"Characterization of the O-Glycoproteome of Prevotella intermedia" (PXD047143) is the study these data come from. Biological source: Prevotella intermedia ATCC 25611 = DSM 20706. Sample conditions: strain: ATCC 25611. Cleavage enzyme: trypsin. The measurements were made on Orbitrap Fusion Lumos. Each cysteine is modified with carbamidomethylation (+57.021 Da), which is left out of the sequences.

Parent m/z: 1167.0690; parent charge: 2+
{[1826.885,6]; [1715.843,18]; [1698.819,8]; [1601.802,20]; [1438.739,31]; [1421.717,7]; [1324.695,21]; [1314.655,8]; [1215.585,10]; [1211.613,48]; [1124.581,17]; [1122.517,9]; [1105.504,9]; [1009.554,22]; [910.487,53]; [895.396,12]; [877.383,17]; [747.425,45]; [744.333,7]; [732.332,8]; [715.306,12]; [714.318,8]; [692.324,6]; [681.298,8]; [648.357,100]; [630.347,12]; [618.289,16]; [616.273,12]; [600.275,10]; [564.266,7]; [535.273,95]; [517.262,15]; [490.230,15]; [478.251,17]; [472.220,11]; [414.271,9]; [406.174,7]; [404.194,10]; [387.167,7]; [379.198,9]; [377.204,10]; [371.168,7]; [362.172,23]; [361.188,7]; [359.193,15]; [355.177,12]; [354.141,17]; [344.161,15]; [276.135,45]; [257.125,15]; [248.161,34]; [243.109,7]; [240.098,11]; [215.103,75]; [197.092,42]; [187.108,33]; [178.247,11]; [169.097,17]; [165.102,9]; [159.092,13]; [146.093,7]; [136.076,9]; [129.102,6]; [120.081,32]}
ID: (ac)-TAFQQNYNLSDVYVLGTETK - moderate
Peaks accounted for:
  248.161 y2
  377.204 y3
  478.251 y4
  535.273 y5
  648.357 y6
  747.425 y7
  910.487 y8
  1009.554 y9
  1124.581 y10
  1211.613 y11
  1324.695 y12
  1438.739 y13
  1601.802 y14
  1715.843 y15
  215.103 b2
  362.172 b3
  490.230 b4
  618.289 b5
  732.332 b6
  895.396 b7
  1122.517 b9
  129.102 y1-H2O
  359.193 y3-H2O
  517.262 y5-H2O
  630.347 y6-H2O
  1421.717 y13-NH3
  1698.819 y15-NH3
  1826.885 y16-NH3
  197.092 b2-H2O
  344.161 b3-H2O
  472.220 b4-H2O
  600.275 b5-H2O
  714.318 b6-H2O
  715.306 b6-NH3
  877.383 b7-H2O
  1105.504 b9-NH3
  187.108 a2
  243.109 int. QN
  257.125 int. QQ
  276.135 int. FQ
  371.168 int. QQN
  404.194 int. FQQ
  406.174 int. QNY
  120.081 Imm-F
  136.076 Imm-Y